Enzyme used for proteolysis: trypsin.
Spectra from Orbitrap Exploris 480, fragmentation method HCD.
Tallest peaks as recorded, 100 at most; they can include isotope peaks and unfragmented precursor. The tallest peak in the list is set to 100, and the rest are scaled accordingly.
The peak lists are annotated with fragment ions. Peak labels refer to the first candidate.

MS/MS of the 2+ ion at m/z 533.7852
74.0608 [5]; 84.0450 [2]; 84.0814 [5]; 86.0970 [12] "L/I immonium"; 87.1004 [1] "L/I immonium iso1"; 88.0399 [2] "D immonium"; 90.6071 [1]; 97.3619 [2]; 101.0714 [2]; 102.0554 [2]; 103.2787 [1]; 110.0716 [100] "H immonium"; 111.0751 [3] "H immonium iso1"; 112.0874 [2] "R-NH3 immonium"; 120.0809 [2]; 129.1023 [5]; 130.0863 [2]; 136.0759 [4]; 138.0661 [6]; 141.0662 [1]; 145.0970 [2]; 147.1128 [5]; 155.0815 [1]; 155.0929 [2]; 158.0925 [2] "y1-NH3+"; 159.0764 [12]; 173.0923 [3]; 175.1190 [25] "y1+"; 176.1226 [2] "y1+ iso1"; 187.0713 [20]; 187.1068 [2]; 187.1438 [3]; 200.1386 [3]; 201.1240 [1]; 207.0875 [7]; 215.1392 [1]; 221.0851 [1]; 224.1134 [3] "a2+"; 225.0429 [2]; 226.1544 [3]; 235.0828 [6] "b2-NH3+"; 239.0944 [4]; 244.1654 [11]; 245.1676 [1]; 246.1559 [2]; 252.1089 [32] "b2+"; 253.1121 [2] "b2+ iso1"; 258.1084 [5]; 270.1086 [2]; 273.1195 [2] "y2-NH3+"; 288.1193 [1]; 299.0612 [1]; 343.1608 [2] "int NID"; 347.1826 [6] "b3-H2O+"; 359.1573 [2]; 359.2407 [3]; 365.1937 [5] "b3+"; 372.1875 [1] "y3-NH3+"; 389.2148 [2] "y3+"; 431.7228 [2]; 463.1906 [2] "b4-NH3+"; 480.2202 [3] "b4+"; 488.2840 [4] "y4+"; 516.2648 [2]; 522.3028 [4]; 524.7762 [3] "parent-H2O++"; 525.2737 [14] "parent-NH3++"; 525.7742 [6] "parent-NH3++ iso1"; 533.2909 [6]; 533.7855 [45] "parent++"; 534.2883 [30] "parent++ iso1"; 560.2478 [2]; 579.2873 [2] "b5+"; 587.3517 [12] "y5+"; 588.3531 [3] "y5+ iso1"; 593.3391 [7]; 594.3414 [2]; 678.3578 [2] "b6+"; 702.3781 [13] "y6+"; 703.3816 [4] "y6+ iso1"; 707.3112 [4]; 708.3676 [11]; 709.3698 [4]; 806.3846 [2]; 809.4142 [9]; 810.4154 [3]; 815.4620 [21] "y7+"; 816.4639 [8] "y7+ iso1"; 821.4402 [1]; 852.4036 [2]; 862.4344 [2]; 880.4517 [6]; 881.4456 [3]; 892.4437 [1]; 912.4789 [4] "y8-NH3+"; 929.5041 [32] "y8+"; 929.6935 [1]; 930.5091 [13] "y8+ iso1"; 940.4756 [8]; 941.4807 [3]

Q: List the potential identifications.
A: HNIDVVVDR (confidence 99%)
Apparently also in the isolation window: DAATDAYIAR, charge 2, m/z 533.76; its peaks: b2+ 187.0713, y2+ 246.1559, b3+ 258.1084, b4+ 359.1573, y3+ 359.2407, y4+ 522.3028, y5+ 593.3391, y6+ 708.3676, y7+ 809.4142, y8+ 880.4517